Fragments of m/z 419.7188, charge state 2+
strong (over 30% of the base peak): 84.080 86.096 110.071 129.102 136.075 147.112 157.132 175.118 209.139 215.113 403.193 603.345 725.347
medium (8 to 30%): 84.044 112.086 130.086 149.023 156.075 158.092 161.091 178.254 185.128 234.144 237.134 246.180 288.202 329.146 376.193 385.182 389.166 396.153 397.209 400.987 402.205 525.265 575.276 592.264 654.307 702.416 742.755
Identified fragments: 84.04 [immonium E-18]; 84.08 [immonium K-17]; 86.10 [immonium L/I]; 129.10 [y1-18]; 130.09 [y1-17]; 136.08 [immonium Y]; 147.11 [y1]; 157.13 [a2]; 185.13 [b2]; 234.14 [y2]; 329.15 [internal-AEQ]; 397.21 [y3]; 525.27 [y4]; 654.31 [y5]; 725.35 [y6]
Proposed peptide: IAEQYSK
Confidence: moderate
Other candidates: LAQEYSK [very weak]
The fragments do not clearly separate these candidates.
Neutral mass: 837.423 Da

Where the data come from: Conditions of this sample: organism: Saccharomyces cerevisiae. The peptides result from digestion with trypsin. Method used for fragmentation: HCD.